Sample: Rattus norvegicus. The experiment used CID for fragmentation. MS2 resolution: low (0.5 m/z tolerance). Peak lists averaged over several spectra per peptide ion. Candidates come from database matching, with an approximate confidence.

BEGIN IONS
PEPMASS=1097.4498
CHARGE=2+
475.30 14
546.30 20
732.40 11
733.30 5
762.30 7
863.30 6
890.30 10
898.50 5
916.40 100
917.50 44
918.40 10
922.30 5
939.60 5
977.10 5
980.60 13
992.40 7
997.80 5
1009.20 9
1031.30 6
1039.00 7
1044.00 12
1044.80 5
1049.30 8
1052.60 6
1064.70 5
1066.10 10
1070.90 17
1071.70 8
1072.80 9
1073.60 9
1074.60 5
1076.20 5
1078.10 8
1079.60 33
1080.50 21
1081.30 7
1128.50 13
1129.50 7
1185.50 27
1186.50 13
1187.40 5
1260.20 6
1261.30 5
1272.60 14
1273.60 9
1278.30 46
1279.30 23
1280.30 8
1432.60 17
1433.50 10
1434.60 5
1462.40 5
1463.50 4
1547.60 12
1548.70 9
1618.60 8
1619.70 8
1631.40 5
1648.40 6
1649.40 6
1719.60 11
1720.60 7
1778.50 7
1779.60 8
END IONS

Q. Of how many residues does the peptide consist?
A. Number of residues: 20.

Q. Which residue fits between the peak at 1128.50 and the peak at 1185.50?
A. Delta = 57.00; match: glycine (G) (residue mass 57.02).

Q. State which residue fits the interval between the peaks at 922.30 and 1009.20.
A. Between the peaks lies a gap of 86.90, matching serine (S), for which the residue mass is 87.03.

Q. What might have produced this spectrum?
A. SNDVC[Carbamidomethyl]ADC[Carbamidomethyl]SGPDPSWASVNR (0.99)

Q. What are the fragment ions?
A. y4 at 475.30, y5 at 546.30, y6 at 732.40, y8 at 916.40, y10 at 1128.50, y11 at 1185.50, y12 at 1272.60, y13 at 1432.60, y14 at 1547.60, y15 at 1618.60, y16++ at 890.30, y17++ at 939.60, b7 at 762.30, b8 at 922.30, b9 at 1009.20, b12 at 1278.30, b14 at 1462.40, b16 at 1719.60, y8-H2O at 898.50, b9-NH3 at 992.40, b10-NH3 at 1049.30, y6 isotope at 733.30, y8 isotope at 917.50, y10 isotope at 1129.50, y11 isotope at 1186.50, y12 isotope at 1273.60, b12 isotope at 1279.30, y13 isotope at 1433.50, b14 isotope at 1463.50, y14 isotope at 1548.70, y15 isotope at 1619.70, b16 isotope at 1720.60